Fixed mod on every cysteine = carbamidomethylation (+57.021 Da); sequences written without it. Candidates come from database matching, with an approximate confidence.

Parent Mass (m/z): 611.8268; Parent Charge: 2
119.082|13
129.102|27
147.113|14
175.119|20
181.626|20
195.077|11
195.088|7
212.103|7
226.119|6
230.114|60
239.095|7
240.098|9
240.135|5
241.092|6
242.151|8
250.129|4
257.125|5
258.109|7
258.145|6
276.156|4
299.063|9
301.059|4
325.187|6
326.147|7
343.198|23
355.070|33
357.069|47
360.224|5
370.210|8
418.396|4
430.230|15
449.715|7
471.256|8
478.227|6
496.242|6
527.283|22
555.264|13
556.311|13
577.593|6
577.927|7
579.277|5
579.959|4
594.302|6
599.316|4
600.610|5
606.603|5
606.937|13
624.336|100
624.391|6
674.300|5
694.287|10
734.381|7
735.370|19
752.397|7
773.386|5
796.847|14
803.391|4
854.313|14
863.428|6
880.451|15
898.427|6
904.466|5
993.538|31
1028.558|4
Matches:
#1 TQLQQPPPGEK	99%
Mods: none | Formula: C53H87N15O18 | Theoretical neutral mass: 1221.6354 Da | Error: +3.0 ppm | Matched intensity: 52% | Cleavages seen: 8 of 10 | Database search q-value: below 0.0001 | Neutral mass: 1221.639 Da | Residues whose order the peaks leave open: T1-Q2, P8-G9
Fragment ions: 147.11 y1, 276.16 y2, 430.23 y4, 527.28 y5, 624.34 y6, 752.40 y7, 880.45 y8, 993.54 y9, 230.11 b2, 343.20 b3, 471.26 b4, 599.32 b5, 129.10 y1-H2O, 258.15 y2-H2O, 734.38 y7-H2O, 735.37 y7-NH3, 863.43 y8-NH3, 212.10 b2-H2O, 325.19 b3-H2O, 226.12 int(QP), 242.15 int(QL), 257.13 int(QQ), 370.21 int(QLQ), 478.23 int(PPPGE)

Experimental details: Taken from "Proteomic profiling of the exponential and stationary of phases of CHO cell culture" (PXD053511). Biological source: Cricetulus griseus. Recorded for this sample: strain: CHO-K1GS (non-antibody producing); material: cell pellet; medium: CD FortiCHO with 4 mM L-glutamine; treatment: cycloheximide before harvest; dose: 100 µg/ml for 5 min; time: 96 h (exponential phase). Proteins were cut into peptides with trypsin. MS instrument: Orbitrap Eclipse | fragmentation: HCD.